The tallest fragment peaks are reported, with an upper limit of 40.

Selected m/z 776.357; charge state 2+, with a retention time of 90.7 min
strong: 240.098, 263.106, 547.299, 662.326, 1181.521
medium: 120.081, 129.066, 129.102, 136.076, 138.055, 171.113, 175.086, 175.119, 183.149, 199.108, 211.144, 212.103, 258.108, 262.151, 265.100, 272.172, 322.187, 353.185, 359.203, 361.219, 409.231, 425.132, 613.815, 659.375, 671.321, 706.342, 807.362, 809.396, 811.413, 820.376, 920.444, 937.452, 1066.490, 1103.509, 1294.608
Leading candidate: C[+57.0215]PENAEVTLTDFR (prob. 30%); alternatively KDVSGPM[+15.9949]PDSYSPR (prob. 10%); alternatively another sequence or form (prob. 60%)
Different peptides fit this precursor.
Precursor neutral mass: 1550.699 Da
Marked peaks (first sequence): y1 = 175.119, y11 = 1294.608, imm. F = 120.081, y2 = 322.187

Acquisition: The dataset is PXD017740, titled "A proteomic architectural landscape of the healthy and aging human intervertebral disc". organism=Homo sapiens. Experimental condition: material: intervertebral disc; extract: 4M guanidine hydrochloride extract, tryptic peptides; fraction: high pH reversed-phase fraction 2. The proteins were cleaved with trypsin. Recorded with HCD fragmentation (instrument: Orbitrap Fusion Lumos).